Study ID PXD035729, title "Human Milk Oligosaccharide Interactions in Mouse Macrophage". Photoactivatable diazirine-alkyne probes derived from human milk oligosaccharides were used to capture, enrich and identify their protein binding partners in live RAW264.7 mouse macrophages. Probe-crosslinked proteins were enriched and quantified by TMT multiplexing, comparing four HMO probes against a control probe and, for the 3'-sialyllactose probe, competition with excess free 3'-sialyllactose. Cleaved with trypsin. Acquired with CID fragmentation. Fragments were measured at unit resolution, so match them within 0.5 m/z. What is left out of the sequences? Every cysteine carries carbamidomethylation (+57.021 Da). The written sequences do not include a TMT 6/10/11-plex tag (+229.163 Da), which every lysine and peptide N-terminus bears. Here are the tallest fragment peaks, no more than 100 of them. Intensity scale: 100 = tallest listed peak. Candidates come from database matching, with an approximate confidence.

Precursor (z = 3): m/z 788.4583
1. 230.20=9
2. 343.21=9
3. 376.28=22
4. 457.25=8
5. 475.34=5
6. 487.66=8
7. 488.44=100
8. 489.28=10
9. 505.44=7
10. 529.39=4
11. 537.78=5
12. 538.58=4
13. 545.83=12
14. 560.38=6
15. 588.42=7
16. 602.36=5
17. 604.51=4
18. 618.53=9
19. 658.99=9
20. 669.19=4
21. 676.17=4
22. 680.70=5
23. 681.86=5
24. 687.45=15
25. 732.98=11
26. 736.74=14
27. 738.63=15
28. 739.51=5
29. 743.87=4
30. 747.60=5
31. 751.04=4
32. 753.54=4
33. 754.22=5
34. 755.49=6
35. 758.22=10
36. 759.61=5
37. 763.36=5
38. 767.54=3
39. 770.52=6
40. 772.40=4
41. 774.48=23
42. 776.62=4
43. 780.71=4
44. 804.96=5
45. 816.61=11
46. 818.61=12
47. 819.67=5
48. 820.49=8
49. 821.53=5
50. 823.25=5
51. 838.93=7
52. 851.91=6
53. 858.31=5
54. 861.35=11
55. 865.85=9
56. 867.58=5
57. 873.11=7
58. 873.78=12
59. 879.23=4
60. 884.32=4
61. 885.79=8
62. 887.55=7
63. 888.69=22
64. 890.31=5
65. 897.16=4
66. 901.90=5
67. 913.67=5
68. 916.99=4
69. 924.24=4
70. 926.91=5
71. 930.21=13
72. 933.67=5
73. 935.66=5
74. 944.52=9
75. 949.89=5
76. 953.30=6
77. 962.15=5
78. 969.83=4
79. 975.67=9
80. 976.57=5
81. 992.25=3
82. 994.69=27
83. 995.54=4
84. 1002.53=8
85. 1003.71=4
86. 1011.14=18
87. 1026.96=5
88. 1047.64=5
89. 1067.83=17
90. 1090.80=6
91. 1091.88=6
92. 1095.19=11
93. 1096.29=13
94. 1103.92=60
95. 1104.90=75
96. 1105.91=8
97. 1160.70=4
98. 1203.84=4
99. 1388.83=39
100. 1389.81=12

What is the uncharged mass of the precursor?
From (m/z − 1.00728) × 3 we get 2362.353 Da.

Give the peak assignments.
y4(2+) or y2-NH3 at 488.44 | b10 at 1388.83 | b13(2+) at 994.69 | y9(2+) at 774.48 | y1 at 376.28 | y11(2+) at 888.69 | y13(2+) at 1011.14 | b4 at 687.45 | b12(2+) at 930.21 | b11(2+) at 873.78 | b10 M+1 at 1389.81 | y5(2+) at 545.83 | b5 at 816.61 | y7(2+) at 658.99 | y4 at 975.67 | b1 at 343.21 | y3 at 618.53 | b2 at 457.25 | y2 at 505.44 | b6 at 887.55 | b3 at 588.42 | y5 at 1090.80 | a3 at 560.38 | y4 M+1 at 976.57 | b7 at 1047.64 | b8 at 1160.70 | y6 at 1203.84

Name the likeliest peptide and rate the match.
* LNMVEACLLDKLEK, probability 0.99

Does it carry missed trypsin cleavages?
The peptide has 1, after K11.

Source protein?
Gamma-interferon-inducible lysosomal thiol reductase (Ifi30, Q9ESY9), residues 123 to 136.

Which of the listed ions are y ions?
y1, y2, y3, y4, y5, y6, y7, y9, y11 and y13.

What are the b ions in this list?
b1, b2, b3, b4, b5, b6, b7, b8, b10, b11, b12 and b13.